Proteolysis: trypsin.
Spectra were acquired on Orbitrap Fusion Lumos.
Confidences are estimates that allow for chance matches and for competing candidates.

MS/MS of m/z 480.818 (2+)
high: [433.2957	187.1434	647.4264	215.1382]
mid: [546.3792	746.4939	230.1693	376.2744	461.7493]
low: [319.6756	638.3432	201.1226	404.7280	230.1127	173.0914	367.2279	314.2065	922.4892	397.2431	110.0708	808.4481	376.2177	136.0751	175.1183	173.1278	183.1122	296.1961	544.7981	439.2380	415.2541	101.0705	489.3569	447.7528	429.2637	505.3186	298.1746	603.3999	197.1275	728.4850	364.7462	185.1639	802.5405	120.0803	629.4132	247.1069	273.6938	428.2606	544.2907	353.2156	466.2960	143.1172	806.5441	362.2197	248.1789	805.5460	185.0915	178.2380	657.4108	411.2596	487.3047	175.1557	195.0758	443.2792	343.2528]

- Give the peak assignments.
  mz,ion
376.2744,y1 +K[TMT6plex]
433.2957,y2 +G
546.3792,y3 +L
647.4264,y4 +T
746.4939,y5 +V
215.1382,b2 +TL
314.2065,b3 +V
415.2541,b4 +T
629.4132,y4-H2O
728.4850,y5-H2O
364.7462,y5-H2O++
197.1275,b2-H2O
296.1961,b3-H2O
397.2431,b4-H2O
187.1434,a2
173.1278,VT-CO internal
183.1122,VT-H2O internal
201.1226,VT internal
230.1693,tag ion

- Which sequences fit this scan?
  TLVTLGK[TMT6plex]
Conf.: 98%

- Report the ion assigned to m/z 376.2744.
  m/z: 376.2744 | Ion: y1 | Description: the last residue (K), charge 1+